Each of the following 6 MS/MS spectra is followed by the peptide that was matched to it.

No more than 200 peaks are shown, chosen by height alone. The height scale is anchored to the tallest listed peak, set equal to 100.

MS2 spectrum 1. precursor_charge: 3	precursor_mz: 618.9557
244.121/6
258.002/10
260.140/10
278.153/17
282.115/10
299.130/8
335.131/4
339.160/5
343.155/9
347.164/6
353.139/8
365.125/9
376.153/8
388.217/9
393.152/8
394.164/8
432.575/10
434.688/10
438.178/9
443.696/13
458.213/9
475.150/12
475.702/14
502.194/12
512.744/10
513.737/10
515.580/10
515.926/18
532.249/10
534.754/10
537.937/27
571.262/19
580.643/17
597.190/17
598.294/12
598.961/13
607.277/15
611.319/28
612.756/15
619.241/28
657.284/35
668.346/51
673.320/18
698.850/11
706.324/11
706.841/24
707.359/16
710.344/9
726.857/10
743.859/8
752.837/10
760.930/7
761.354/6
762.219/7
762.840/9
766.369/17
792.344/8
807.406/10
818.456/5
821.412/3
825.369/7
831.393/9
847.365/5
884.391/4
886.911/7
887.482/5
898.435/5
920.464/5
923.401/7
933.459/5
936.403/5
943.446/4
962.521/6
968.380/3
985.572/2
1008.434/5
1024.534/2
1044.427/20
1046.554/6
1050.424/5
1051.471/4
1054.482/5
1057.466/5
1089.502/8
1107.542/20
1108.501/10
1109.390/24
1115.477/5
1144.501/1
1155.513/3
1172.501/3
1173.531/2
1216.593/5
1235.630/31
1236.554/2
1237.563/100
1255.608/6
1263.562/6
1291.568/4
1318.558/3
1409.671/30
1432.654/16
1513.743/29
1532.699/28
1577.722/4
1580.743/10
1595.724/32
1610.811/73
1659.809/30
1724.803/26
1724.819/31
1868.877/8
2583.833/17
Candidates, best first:
1. MKGETM[Oxidation]DLQHGSVFMK (0.85)
Matched peaks:
668.346: y6
657.284: b12-H2O^2
1595.724: y14
1409.671: y12
611.319: y5
278.153: y2
260.140: b2
761.354: y13-NH3^2
1046.554: y9
933.459: y8
1291.568: y11-NH3
1577.722: b14

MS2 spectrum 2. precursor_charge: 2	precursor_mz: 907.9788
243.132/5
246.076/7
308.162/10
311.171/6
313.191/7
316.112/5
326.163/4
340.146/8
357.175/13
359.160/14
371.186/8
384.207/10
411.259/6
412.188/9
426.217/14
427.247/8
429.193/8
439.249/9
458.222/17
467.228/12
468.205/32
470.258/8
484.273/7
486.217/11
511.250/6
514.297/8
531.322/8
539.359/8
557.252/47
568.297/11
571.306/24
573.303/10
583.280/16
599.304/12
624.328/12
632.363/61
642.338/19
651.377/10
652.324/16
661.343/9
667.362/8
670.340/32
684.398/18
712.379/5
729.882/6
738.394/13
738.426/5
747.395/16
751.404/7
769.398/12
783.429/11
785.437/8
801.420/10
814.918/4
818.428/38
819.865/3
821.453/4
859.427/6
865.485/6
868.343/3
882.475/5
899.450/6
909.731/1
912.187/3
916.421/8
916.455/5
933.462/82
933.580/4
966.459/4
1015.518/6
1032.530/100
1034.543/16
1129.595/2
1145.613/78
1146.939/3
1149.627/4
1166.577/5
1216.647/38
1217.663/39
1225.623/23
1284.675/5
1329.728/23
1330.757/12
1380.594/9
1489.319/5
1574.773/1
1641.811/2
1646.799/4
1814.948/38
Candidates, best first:
1. ELNELLARKEEEWR (0.95)
Matched peaks:
1032.530: y7
1216.647: y9
468.205: b4-H2O
571.306: a5
1329.728: y10
458.222: a4
357.175: b3
599.304: b5
486.217: b4
783.429: b7
470.258: b8^2
340.146: b3-NH3
729.882: y11^2
899.450: p-NH3^2
243.132: b2
712.379: b6

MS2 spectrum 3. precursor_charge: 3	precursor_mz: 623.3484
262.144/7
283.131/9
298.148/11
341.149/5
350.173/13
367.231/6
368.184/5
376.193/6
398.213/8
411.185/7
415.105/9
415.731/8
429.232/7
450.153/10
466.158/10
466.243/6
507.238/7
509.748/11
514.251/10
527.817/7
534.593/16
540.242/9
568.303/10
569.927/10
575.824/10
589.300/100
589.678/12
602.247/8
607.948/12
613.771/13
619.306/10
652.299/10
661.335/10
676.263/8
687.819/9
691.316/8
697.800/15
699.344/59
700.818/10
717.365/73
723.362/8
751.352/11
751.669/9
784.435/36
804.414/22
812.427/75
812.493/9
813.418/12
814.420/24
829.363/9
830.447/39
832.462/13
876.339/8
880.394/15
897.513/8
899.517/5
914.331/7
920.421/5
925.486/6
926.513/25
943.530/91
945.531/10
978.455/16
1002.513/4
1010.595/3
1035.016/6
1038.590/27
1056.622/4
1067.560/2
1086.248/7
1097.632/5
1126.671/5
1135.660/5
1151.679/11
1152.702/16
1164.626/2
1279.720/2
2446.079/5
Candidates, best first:
1. VREEGQLILLQNVSNR (0.90)
Matched peaks:
589.300: y5
943.530: y8
812.427: b7
717.365: y6
699.344: b6
830.447: y7
784.435: a7
1038.590: b9
926.513: y8-NH3
350.173: b6^2
813.418: y7-NH3
1151.679: b10
415.731: y7^2
376.193: y3
1056.622: y9
1010.595: a9
1279.720: b11

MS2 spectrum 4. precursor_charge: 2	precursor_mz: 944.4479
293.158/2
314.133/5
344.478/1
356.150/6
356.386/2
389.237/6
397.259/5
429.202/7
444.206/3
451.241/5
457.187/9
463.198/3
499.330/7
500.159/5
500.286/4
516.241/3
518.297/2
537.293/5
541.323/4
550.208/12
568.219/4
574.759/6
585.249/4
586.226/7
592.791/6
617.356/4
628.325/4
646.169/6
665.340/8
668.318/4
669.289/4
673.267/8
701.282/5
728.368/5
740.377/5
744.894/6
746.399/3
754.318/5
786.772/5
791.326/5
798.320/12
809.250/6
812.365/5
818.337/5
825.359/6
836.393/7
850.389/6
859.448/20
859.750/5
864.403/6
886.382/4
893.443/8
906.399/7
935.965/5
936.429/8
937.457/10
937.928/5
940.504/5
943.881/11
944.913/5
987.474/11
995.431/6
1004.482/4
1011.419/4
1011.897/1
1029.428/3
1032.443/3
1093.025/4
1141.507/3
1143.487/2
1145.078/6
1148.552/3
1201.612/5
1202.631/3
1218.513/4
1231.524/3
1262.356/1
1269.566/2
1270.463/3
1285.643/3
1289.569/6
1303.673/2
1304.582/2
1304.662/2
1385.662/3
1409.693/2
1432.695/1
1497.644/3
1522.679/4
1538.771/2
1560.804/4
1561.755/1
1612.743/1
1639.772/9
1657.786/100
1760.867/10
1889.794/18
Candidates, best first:
1. ETPEETENVNEVQLEK (0.99)
Matched peaks:
1657.786: y14
859.448: y7
798.320: b7-H2O
457.187: b4
1639.772: y14-H2O
586.226: b5
592.791: y10-NH3^2
389.237: y3
1201.612: y10
728.368: y6-NH3
940.504: y8-H2O
568.219: b5-H2O
1011.419: b9-H2O
444.206: int. TENV
1029.428: b9
1285.643: y11-NH3
1143.487: b10
1612.743: b14

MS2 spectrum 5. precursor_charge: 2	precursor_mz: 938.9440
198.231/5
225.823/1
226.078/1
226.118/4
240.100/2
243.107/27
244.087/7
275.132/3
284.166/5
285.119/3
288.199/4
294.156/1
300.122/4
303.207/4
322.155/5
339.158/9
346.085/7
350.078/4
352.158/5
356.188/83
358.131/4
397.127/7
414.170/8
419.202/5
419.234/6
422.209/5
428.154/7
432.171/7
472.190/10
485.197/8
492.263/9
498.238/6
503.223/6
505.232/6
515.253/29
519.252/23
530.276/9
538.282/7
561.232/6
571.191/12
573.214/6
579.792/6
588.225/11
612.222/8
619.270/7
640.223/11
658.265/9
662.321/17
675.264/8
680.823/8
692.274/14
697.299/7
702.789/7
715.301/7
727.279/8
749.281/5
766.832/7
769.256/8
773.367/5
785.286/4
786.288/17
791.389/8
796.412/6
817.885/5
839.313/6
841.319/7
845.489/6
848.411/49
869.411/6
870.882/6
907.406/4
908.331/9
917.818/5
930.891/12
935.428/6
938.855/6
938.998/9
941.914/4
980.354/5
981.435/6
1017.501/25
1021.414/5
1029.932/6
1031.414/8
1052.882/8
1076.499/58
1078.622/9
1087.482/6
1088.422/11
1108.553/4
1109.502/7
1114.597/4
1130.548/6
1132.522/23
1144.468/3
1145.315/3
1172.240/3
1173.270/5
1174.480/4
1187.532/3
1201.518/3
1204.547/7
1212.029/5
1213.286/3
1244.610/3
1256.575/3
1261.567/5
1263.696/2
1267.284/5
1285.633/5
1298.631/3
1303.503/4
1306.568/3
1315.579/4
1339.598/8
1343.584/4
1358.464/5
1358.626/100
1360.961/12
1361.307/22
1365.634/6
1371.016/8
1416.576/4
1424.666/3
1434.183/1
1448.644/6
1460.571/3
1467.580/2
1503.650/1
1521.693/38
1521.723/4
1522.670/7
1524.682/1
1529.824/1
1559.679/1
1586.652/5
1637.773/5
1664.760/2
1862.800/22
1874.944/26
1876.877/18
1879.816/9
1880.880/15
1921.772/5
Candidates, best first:
1. NQIYPEDGLGQFPGEGR (0.99)
Matched peaks:
1358.626: y13
356.188: b3
1521.693: y14
515.253: y5
243.107: b2
1017.501: y10
519.252: b4
1132.522: y11
1876.877: p
662.321: y6
339.158: b3-NH3
1087.482: b10
1261.567: y12
817.885: y15^2
226.078: b2-NH3

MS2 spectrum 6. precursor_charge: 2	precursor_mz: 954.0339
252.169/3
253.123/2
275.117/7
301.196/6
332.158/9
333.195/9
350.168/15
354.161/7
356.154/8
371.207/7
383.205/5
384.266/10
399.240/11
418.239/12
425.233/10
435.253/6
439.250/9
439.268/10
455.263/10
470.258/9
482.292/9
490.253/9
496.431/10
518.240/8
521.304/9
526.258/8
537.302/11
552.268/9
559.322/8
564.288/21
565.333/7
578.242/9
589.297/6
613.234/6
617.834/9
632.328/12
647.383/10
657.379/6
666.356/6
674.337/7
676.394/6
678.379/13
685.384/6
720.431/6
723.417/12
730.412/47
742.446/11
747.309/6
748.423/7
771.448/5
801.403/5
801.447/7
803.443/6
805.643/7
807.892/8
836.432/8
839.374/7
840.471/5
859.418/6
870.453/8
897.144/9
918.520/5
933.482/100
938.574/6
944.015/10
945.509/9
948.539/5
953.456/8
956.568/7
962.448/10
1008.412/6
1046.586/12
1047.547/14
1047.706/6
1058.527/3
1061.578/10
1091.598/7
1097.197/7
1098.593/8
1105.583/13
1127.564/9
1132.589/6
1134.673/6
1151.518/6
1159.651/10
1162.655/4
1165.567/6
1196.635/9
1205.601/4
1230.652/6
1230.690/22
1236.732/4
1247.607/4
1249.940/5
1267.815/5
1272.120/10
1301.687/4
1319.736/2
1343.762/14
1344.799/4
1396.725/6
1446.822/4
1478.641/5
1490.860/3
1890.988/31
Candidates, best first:
1. TLTTFIALLPLC[Carbamidomethyl]SSTLR (0.90)
Matched peaks:
933.482: y8
730.412: b7-H2O
1230.690: y11
1343.762: y12
1159.651: y10
836.432: y7
748.423: b7
720.431: a7

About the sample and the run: The sample was sourced from Mus musculus. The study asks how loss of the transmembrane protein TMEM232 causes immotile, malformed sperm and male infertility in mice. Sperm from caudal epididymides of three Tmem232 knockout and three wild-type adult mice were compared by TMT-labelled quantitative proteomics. Digestion protease: trypsin. Spectra from timsTOF Pro. Where isotope peaks gave a fragment's charge, it was converted to its singly charged m/z.